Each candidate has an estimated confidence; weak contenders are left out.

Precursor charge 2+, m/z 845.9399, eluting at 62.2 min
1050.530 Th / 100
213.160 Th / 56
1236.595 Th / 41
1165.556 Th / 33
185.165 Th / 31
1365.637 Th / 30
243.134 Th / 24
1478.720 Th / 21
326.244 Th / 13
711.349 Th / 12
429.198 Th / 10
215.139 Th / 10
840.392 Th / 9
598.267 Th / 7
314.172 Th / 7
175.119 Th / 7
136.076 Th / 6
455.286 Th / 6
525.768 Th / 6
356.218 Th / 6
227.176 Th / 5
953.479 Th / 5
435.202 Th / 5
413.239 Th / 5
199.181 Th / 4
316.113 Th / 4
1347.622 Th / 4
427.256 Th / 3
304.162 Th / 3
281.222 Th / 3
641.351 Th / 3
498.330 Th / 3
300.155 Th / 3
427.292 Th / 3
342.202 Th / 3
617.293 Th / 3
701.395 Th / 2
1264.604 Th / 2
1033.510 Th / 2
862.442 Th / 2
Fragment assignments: 175.119 = y1 | 304.162 = y2 | 435.202 = y3 | 598.267 = y4 | 711.349 = y5 | 840.392 = y6 | 953.479 = y7 | 1050.530 = y8 | 525.768 = y8++ | 1165.556 = y9 | 1236.595 = y10 | 1365.637 = y11 | 1478.720 = y12 | 213.160 = b2 | 326.244 = b3 | 455.286 = b4 | 641.351 = b6 | 1033.510 = y8-NH3 | 1347.622 = y11-H2O | 185.165 = a2 | 427.292 = a4 | 199.181 = int(LL-CO) | 215.139 = int(LE-CO) | 227.176 = int(LL) | 243.134 = int(LE) | 314.172 = int(LEA) | 316.113 = int(EAD) | 356.218 = int(LLE) | 427.256 = int(LLEA) | 429.198 = int(LEAD) | 136.076 = imm. Y
Shortlist: {"VLLEADPLELYMER": 0.99}
Elemental formula: C76H123N17O24S | Precursor mass error: +0.3 ppm | Matched intensity: 95% | Backbone bonds with an ion: 12 of 13 | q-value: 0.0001 | Protein match: Slr1658 protein (slr1658, P74659) | Residues: 133-146 | Species: Synechocystis sp. | Precursor neutral mass: 1689.865 Da

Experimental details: Sample origin: Synechocystis sp. PCC 6803 substr. GT-I. Experimental condition: strain: PCC 6803 substrain GT-I; material: cells; medium: BG-11; setting: turbidostat photobioreactor, artificial day-night light regime, 7% CO2. Digestion protease: trypsin. Instrument = Q Exactive HF; fragmentation = HCD.